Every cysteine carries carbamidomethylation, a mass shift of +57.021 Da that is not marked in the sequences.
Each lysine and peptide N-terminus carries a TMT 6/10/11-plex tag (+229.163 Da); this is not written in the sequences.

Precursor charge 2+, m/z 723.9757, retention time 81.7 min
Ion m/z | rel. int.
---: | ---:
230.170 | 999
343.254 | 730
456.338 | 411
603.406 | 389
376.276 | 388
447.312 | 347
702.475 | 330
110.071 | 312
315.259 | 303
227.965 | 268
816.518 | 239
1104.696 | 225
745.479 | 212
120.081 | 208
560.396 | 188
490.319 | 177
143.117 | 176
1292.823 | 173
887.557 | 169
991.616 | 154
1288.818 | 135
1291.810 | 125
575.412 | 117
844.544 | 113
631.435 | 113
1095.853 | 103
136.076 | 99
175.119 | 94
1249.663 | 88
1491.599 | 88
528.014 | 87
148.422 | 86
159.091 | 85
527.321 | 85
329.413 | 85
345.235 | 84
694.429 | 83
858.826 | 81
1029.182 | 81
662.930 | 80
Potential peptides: {"LIFVNAIAK": 0.99}
Modifications: only the fixed ones; Matched intensity: 68%; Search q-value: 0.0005; Source protein: H/ACA ribonucleoprotein complex subunit 2 (NHP2, Q9V3U2); Position in protein: 34-42
Ion assignments: {"y1": 376.276, "y2": 447.312, "y3": 560.396, "y4": 631.435, "y5": 745.479, "y6": 844.544, "y7": 991.616, "y8": 1104.696, "b1": 343.254, "b2": 456.338, "b3": 603.406, "b4": 702.475, "b5": 816.518, "b6": 887.557, "a1": 315.259, "a3": 575.412, "immonium F": 120.081, "cleaved tag": 230.170}

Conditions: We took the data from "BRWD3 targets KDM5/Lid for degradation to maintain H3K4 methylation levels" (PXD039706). The sample was sourced from Drosophila melanogaster. 18-24 h embryos lysed in NP40 buffer; anti-HA magnetic bead IP; methanol/chloroform precipitation, trypsin digestion, TMT10plex labelling, pooled; MudPIT (C18/SCX) nanoLC-MS/MS with data-dependent HCD on Orbitrap. Sample conditions: material: embryos; time: 18-24 h after egg laying; extract: anti-HA immunoprecipitation; mixed conditions: BRWD3-HA IP and Oregon-R control IP, 3 replicates each. Protease used: trypsin. Measured on Orbitrap Fusion (HCD).